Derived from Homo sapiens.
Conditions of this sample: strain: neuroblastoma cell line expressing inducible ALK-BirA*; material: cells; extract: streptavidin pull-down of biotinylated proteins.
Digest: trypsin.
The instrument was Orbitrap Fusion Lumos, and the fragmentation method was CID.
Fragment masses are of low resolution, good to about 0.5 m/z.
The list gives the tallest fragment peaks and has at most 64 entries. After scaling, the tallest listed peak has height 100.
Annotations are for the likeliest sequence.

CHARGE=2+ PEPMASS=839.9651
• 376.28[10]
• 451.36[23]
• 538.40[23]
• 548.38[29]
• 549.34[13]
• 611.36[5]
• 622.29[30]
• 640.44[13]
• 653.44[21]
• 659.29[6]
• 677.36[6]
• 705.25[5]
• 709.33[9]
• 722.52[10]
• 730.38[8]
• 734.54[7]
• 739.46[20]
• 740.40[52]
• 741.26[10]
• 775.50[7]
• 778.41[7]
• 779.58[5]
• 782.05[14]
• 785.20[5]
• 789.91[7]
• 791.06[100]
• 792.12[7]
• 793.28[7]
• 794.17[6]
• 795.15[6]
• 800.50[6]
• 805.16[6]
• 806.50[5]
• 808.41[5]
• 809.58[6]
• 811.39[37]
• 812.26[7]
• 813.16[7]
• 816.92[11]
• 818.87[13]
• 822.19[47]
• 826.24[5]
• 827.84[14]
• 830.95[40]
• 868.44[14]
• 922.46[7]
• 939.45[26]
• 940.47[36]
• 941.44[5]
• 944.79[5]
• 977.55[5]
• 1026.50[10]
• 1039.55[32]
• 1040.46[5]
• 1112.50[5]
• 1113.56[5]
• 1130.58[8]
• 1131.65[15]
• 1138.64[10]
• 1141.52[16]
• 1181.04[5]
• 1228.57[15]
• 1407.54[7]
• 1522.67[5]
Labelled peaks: 451.36 is y1 | 538.40 is y2 | 653.44 is y3 | 740.40 is y4 | 811.39 is y5 | 940.47 is y6 | 1039.55 is y7 | 1138.64 is y8 | 640.44 is b6 | 739.46 is b7 | 868.44 is b8 | 939.45 is b9 | 1026.50 is b10 | 1141.52 is b11 | 1228.57 is b12 | 622.29 is b6-H2O | 1113.56 is a11 | 722.52 is b7-NH3 or y4-H2O | 830.95 is precursor-H2O^2 | 741.26 is y4 M+1 | 812.26 is y5 M+1 | 941.44 is y6 M+1 | 1040.46 is y7 M+1
Possible sequences:
1) LAQDLVVEASDSK[TMTpro] (almost certain)
Chemical formula: C66[13C]7H124N16[15N]2O26; Calculated mass: 1677.9110 Da; Error: +2.8 ppm; Matched intensity: 50%; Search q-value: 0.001; Protein match: Dystonin (DST, Q03001); Residues: 5124-5136; Species: Homo sapiens; Observed mass: 1677.916 Da; Order not shown by the fragments: L1-L5